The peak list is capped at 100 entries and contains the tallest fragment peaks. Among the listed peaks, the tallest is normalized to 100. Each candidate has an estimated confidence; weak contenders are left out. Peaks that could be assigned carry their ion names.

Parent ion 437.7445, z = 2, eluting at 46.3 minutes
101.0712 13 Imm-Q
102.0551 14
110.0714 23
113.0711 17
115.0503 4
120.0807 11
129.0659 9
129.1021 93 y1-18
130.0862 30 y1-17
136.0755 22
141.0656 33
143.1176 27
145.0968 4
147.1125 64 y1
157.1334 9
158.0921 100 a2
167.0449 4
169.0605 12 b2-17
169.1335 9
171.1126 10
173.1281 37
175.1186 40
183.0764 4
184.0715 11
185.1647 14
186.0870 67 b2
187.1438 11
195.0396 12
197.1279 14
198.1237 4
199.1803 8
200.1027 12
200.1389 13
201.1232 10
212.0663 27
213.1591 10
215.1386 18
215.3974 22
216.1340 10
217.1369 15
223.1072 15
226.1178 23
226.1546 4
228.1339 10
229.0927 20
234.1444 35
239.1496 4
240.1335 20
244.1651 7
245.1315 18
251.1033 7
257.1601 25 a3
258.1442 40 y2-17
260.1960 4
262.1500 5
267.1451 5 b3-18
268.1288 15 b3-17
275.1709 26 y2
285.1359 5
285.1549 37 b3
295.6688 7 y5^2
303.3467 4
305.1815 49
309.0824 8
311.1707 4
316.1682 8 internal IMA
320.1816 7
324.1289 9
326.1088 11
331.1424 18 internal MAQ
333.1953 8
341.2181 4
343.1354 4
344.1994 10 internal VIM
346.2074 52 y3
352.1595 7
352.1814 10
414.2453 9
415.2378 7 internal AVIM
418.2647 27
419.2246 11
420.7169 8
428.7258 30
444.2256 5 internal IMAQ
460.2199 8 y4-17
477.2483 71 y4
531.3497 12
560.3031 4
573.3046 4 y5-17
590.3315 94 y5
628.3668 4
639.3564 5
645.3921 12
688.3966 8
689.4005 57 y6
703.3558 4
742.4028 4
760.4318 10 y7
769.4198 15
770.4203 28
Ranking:
  NAVIMAQK (confidence 99%)
Formula: C37H67N11O11S
Monoisotopic mass: 873.4742 Da
Bond coverage: 7 of 7
Measured neutral mass: 873.474 Da
Stretches of unproven order: none

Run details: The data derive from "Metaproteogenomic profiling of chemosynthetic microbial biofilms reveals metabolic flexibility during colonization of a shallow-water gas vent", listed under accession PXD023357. Experimental condition: organism: microbial mat metagenome (Epsilon- and Gammaproteobacteria); material: filamentous microbial biofilm; setting: shallow-water marine gas vent, about 3 m depth; extract: total protein, Laemmli buffer and urea, in-gel trypsin digest; method: label-free nanoLC-MS/MS, C18, Q Exactive HF, data-dependent acquisition. Enzyme: trypsin.